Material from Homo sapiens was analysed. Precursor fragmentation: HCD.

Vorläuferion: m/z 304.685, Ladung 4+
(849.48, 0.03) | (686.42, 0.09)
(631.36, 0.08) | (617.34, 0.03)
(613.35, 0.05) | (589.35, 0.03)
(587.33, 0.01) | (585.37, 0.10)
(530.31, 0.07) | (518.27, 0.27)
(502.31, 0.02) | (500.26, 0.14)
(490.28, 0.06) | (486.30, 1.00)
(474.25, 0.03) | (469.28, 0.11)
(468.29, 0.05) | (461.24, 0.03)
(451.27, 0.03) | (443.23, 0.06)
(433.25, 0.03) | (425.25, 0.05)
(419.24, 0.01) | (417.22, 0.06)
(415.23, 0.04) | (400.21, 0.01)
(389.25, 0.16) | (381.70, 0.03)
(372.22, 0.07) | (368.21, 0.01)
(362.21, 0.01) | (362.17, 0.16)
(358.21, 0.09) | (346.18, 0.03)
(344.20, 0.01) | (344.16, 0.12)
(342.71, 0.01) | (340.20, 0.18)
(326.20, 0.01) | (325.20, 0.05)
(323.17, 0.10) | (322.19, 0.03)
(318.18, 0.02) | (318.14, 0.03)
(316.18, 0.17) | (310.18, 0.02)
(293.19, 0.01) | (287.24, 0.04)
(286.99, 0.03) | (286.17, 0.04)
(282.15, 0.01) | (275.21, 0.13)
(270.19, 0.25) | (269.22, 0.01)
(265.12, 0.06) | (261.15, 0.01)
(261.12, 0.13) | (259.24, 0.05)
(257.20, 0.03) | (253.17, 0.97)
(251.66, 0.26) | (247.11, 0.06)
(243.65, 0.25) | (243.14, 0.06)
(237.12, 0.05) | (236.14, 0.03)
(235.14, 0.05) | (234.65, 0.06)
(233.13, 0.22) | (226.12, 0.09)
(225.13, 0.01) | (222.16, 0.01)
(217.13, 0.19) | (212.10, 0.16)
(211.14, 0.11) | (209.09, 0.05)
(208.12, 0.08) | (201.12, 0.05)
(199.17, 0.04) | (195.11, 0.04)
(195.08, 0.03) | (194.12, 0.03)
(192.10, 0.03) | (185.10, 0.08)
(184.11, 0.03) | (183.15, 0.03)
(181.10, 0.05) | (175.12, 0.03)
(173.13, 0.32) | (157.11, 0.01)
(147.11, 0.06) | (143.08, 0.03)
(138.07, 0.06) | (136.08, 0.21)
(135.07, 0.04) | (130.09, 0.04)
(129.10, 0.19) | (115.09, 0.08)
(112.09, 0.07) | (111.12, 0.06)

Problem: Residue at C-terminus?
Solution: K, lysine.

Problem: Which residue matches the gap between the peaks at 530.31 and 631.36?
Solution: Taking the difference yields 101.05, in agreement with threonine (T), residue mass 101.05.

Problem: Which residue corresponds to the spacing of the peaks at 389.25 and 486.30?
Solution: Delta = 97.05; match: proline (P) (residue mass 97.05).

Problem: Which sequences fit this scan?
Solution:
1) LRPYTVPNKK, probability 99%

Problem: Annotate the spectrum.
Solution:
mz,ion
112.09,imm. R-NH3
129.10,y1-H2O
130.09,y1-NH3
136.08,imm. Y
147.11,y1
173.13,TV-CO internal
175.12,b3-H2O^2+
184.11,PN-CO internal
201.12,TV internal
212.10,PN internal
233.13,PY-CO internal
235.14,y4-NH3^2+
237.12,YT-CO internal
243.14,NK internal
243.65,y4^2+
247.11,YT-H2O internal
253.17,b2-NH3
257.20,y2-H2O
261.12,PY internal
265.12,YT internal
270.19,b2
275.21,y2
293.19,y5^2+
316.18,b5^2+
340.20,PNK internal
344.16,PYT-H2O internal
362.17,PYT internal
368.21,y9^3+
372.22,y3-NH3
389.25,y3
425.25,y7^2+
461.24,PYTV internal
468.29,y4-H2O
469.28,y4-NH3
486.30,y4
502.31,a4
518.27,RPYT internal
530.31,b4
585.37,y5
613.35,b5-H2O
631.36,b5
686.42,y6
849.48,y7

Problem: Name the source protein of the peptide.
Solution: Proteasome subunit beta type-7 (PSMB7, Q99436), residues 229 to 238.

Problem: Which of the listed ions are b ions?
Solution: b2, b4 and b5.